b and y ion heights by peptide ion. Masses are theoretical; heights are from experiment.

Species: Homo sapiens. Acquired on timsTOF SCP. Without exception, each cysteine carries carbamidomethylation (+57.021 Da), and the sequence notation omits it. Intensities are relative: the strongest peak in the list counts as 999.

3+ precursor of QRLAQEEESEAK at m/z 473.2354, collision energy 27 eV
> 855.432 549 b7
> 821.352 385 y7
> 726.389 500 b6
> 692.310 671 y6
> 597.347 928 b5
> 563.267 785 y5
> 469.288 621 b4
> 434.225 999 y4
> 428.220 442 b7++
> 398.251 949 b3
> 363.698 442 b6++
> 285.167 785 b2

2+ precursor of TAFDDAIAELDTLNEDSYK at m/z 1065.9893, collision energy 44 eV
> 1510.727 175 y13
> 1397.643 109 y12
> 1376.658 103 b13
> 1326.606 265 y11
> 1263.574 160 b12
> 1197.563 107 y10
> 1162.526 180 b11
> 1084.479 154 y9
> 1047.499 167 b10
> 969.452 148 y8
> 934.415 449 b9
> 868.405 141 y7
> 805.373 143 b8
> 755.321 593 y6
> 734.336 868 b7
> 641.278 148 y5
> 621.251 999 b6
> 550.214 481 b5
> 512.235 250 y4
> 435.187 424 b4
> 397.208 259 y3
> 320.160 182 b3
> 310.176 229 y2

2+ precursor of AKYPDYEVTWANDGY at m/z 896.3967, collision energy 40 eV
> 1438.664 108 b12
> 1429.591 145 y12
> 1324.621 232 b11
> 1253.584 159 b10
> 1067.504 218 b9
> 1054.448 180 y9
> 966.457 267 b8
> 925.405 194 y8
> 867.388 162 b7
> 826.337 396 y7
> 738.346 197 b6
> 725.289 528 y6
> 575.282 226 b5
> 539.210 999 y5
> 468.173 285 y4
> 460.255 194 b4
> 363.203 366 b3
> 354.130 541 y3
> 239.103 65 y2
> 200.139 388 b2

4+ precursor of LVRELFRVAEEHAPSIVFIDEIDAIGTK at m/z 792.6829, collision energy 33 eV
> 1221.636 625 y11
> 1074.568 84 y10
> 974.044 691 b17++
> 961.484 644 y9
> 924.510 710 b16++
> 846.457 551 y8
> 809.440 934 y15++
> 775.926 560 b13++
> 717.414 495 y7
> 611.322 999 y11++
> 607.356 887 b10++
> 604.330 887 y6
> 489.303 775 y5

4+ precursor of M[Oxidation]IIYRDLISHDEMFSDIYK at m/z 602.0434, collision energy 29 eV
> 1032.471 260 y8
> 991.953 535 b16++
> 903.428 440 y7
> 890.923 563 b14++
> 808.402 251 b6
> 799.382 251 y13++
> 772.388 237 y6
> 751.869 559 b12++
> 742.840 398 y12++
> 693.375 43 b5
> 687.348 289 b11++
> 625.319 237 y5
> 538.287 450 y4
> 423.260 999 y3
> 310.176 445 y2
> 261.127 355 b2

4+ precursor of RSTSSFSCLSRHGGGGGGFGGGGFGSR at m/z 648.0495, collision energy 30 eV
> 1035.969 70 y22++
> 1005.453 531 b21++
> 962.435 866 y21++
> 948.432 960 b19++
> 918.919 617 y20++
> 898.417 500 y10
> 874.898 843 b18++
> 846.387 624 b17++
> 838.904 812 y19++
> 782.362 991 y18++
> 753.353 609 b7
> 703.833 624 b12++
> 694.327 741 y8
> 666.321 515 b6
> 637.305 414 y7
> 580.284 999 y6
> 523.262 421 y5
> 519.252 632 b5
> 513.737 819 b9++
> 466.241 695 y4
> 432.220 656 b4
> 319.172 476 y3
> 319.156 203 y7++
> 290.646 148 y6++